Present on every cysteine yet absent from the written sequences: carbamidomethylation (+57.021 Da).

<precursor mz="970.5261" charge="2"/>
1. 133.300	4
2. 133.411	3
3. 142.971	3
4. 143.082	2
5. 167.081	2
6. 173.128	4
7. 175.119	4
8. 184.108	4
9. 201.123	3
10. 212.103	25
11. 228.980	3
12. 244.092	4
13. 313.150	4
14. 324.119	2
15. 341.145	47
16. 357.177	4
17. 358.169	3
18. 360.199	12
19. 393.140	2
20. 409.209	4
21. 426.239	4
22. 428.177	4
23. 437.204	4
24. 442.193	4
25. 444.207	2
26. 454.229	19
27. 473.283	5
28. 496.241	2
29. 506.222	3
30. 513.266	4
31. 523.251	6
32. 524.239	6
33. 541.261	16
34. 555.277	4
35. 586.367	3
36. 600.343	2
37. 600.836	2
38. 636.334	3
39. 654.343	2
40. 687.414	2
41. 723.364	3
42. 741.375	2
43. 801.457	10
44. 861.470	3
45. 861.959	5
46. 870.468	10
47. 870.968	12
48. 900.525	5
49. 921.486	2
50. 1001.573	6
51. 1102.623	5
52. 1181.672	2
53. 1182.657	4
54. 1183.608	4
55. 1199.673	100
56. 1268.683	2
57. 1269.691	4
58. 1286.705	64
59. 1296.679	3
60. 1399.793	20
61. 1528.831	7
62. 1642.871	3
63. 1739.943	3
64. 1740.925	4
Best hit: VTPSQLSPESINSLIAQR
ID confidence: 90%
Modified residues: none; Monoisotopic mass: 1939.0375 Da; Bonds covered: 7 of 17; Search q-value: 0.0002; Order taken from the database: V1-T2, S4-Q5, L6-E9, S10-I11, S13-Q17
Peaks accounted for: y16²⁺ iso1 = 870.968, y7 = 801.457, y16²⁺ = 870.468, y9 = 1001.573, y16-NH3²⁺ = 861.959, y1 = 175.119, b5 = 513.266, a2 = 173.128, y15 = 1642.871, b2 = 201.123, y16-H2O²⁺ = 861.470, y12-H2O = 1296.679, y6 = 687.414, b5-NH3 = 496.241

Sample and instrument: The sample: organism: Metallosphaera javensis; material: whole cells; treatment: none (host monoculture). Digestion: trypsin. The fragmentation method was HCD, and the measurements were made on Orbitrap Exploris 480.